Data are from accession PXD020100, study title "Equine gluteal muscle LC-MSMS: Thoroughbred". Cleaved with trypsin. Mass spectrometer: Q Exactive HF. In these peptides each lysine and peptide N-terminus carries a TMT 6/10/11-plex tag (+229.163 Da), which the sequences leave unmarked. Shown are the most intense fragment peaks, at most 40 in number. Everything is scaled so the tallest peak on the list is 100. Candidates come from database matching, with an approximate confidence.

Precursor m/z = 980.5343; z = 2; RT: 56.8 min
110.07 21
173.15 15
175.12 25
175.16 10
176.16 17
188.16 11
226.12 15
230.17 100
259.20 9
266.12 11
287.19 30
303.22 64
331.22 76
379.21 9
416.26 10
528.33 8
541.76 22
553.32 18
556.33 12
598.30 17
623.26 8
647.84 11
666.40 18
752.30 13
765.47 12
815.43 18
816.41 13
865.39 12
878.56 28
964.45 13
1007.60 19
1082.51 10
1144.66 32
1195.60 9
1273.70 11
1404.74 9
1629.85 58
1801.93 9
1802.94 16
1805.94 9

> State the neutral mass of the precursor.
Subtract 1.00728 from the m/z and multiply the result by 2: 1959.054 Da.

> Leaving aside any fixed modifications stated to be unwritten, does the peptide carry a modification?
No reportable modification.

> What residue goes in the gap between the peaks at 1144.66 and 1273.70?
The gap equals 129.04 and corresponds to glutamate (E), which has a residue mass of 129.04.

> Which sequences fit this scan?
  TPGAMEHELVLHQLR 99%

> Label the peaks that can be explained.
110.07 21 Imm-H
173.15 15 ?
175.12 25 y1
175.16 10 ?
176.16 17 ?
188.16 11 ?
226.12 15 int. PGA
230.17 100 tag ion
259.20 9 ?
266.12 11 int. HQ
287.19 30 ?
303.22 64 a1
331.22 76 b1
379.21 9 int. LHQ
416.26 10 y3
528.33 8 a4
541.76 22 b8(2+)
553.32 18 y4
556.33 12 b4
598.30 17 b9(2+)
623.26 8 int. PGAMEH
647.84 11 b10(2+)
666.40 18 y5
752.30 13 ?
765.47 12 y6
815.43 18 y14(2+)
816.41 13 b6
865.39 12 ?
878.56 28 y7
964.45 13 ?
1007.60 19 y8
1082.51 10 b8
1144.66 32 y9
1195.60 9 b9
1273.70 11 y10
1404.74 9 y11
1629.85 58 y14
1801.93 9 ?
1802.94 16 ?
1805.94 9 ?

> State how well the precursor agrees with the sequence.
From the calculated m/z, 980.5354, an error of -1.2 ppm follows.

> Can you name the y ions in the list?
y1, y3, y4, y5, y6, y7, y8, y9, y10, y11 and y14.